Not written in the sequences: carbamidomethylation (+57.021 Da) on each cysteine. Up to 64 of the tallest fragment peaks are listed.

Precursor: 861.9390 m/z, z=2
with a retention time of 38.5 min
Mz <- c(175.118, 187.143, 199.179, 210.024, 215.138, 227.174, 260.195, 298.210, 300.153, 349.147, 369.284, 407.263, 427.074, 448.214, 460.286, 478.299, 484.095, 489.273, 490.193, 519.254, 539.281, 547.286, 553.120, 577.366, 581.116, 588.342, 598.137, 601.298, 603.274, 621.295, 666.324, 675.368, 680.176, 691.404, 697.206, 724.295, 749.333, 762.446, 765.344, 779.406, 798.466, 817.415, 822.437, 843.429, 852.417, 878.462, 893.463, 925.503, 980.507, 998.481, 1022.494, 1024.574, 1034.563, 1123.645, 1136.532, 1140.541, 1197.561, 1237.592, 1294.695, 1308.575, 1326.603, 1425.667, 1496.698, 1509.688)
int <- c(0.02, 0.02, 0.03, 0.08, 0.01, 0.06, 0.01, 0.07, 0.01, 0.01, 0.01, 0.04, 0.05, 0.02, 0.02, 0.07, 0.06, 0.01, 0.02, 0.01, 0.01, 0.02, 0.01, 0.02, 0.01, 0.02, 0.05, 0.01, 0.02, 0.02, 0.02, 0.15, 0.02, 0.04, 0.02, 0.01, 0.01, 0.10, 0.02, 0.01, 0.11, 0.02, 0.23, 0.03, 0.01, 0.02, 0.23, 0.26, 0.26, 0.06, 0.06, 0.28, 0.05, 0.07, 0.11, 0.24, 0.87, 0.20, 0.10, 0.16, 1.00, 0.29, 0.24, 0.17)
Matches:
1. LLAVEGCSAFSQALTR (confidence 0.99)
PTMs: only the fixed ones
Elemental formula: C74H123N21O24S
Precursor error: -7.9 ppm
Explained intensity: 59%
Bond coverage: 11 of 15
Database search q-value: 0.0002
From protein: TOG domain-containing protein (PPAR00522_LOCUS3830, A0A7S0Y9B7)
Location: 223-238
Observed mass: 1721.863 Da
Peak labels:
| m/z | ion |
|---|---|
| 175.118 | y1 |
| 187.143 | int. LT-28 |
| 199.179 | a2 |
| 215.138 | int. LT |
| 227.174 | b2 |
| 298.210 | b3 |
| 300.153 | int. AVE |
| 460.286 | y4 |
| 588.342 | y5 |
| 675.368 | y6 |
| 822.437 | y7 |
| 980.507 | y9 |
| 1140.541 | y10 |
| 1197.561 | y11 |
| 1308.575 | y12-18 |
| 1326.603 | y12 |
| 1425.667 | y13 |
| 1496.698 | y14 |

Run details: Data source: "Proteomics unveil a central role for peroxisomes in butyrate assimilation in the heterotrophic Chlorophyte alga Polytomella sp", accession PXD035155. This one is from Polytomella sp. SAG 198.80. Recorded for this sample: strain: SAG 198.80; material: cells; medium: HAP medium with acetate (1 gC/L); time: exponential growth phase. Cleaved with trypsin. Instrument for these spectra: Q Exactive HF.